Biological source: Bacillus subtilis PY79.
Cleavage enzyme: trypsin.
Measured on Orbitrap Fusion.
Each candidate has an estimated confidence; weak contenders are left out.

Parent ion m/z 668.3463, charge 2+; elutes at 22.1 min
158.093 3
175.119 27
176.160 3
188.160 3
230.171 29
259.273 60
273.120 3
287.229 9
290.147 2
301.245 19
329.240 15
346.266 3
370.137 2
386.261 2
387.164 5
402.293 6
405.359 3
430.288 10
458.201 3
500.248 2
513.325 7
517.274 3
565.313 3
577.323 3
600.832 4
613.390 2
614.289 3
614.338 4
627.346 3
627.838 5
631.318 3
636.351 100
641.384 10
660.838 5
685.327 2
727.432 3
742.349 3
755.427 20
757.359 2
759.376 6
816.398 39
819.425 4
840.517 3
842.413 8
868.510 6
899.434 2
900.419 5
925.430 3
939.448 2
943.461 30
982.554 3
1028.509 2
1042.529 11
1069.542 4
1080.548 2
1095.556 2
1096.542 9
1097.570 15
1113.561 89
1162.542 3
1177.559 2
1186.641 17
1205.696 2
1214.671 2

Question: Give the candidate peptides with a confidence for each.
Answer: (+229.16)-VTM(+15.99)QNLNDR (very high, 99%)

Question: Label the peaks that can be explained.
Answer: 158.093 (y1-NH3), 175.119 (y1), 230.171 (tag ion), 273.120 (y2-NH3), 290.147 (y2), 301.245 (a1), 329.240 (b1), 387.164 (y3-NH3), 402.293 (a2), 430.288 (b2), 500.248 (y4-NH3), 513.325 (b3-CH4SO), 517.274 (y4), 577.323 (b3), 614.289 (y5-NH3), 631.318 (y5), 636.351 (precursor-CH4SO²⁺), 641.384 (b4-CH4SO), 742.349 (y6-NH3), 755.427 (b5-CH4SO), 759.376 (y6), 819.425 (b5), 842.413 (y7-CH4SO), 868.510 (b6-CH4SO), 943.461 (y8-CH4SO), 982.554 (b7-CH4SO)

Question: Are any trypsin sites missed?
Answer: The peptide contains none.

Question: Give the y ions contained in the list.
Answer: y1, y2, y4, y5 and y6.

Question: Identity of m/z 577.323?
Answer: At m/z 577.323: b3, corresponding to the first 3 residues (VTM), charge 1+.

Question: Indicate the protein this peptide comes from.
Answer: Keratin, type I cytoskeletal 14 (KRT14, P02533, Homo sapiens), residues 117 to 125; it is shared, with other genes numbering 2.